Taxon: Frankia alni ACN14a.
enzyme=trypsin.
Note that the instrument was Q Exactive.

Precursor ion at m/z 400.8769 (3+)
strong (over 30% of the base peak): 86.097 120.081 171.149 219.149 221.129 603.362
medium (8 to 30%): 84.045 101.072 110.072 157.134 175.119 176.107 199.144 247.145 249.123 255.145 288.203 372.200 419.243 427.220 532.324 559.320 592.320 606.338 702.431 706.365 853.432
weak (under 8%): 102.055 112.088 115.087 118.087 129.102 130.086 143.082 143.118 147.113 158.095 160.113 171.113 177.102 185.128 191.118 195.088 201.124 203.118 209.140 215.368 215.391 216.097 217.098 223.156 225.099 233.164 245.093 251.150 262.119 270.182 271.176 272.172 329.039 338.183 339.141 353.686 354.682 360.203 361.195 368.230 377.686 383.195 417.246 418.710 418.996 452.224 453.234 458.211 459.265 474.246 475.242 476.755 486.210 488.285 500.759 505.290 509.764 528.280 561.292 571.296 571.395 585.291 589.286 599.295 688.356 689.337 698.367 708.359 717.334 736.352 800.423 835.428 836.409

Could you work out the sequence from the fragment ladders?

Since the precursor at m/z 400.8769 has charge 3+, its neutral mass is 1199.609 Da.

Take water plus a proton (19.018) as the start and read the y series from the C-terminus:
y1 118.087: +99.069 = V
y2 255.145: +137.058 = H
y3 368.230: +113.085 = L/I
y4 505.290: +137.060 = H
y5 592.320: +87.030 = S
y6 706.365: +114.045 = N
y7 853.432: +147.067 = F
Between the last y ion and the whole peptide (MH+): 347.18 = an open gap

These steps get as far as <347.18>FNSHLHV, leaving the gaps open. Leu and Ile weigh the same, so both are written L.

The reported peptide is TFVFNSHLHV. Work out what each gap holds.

TFV weighs 347.185, for the gap of 347.18.
Calculated mass 1199.609 Da; observed 1199.609 Da.

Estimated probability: 99%
Assignments:
y1	118.087
y2	255.145
y3	368.230
y4	505.290
y5	592.320
y6	706.365
y6(2+)	353.686
y7	853.432
y7(2+)	427.220
y8(2+)	476.755
b2	249.123
y6-H2O	688.356
y6-NH3	689.337
y7-H2O	835.428
y7-NH3	836.409
y7-NH3(2+)	418.710
a2	221.129
internal-FV-CO	219.149
internal-HL-CO	223.156
internal-SH	225.099
internal-FV	247.145
internal-HL	251.150
internal-FN	262.119
internal-SHL	338.183
internal-NSH	339.141
internal-NSHL	452.224
internal-SHLH	475.242
internal-FNSH	486.210
immonium L/I	86.097
immonium H	110.072
immonium F	120.081
Probably co-isolated: VVALFPR/2 at m/z 401.25, with y1 175.119, b2 199.144, b3 270.182, y2 272.172, y3 419.243, y4 532.324, y5 603.362, y6 702.431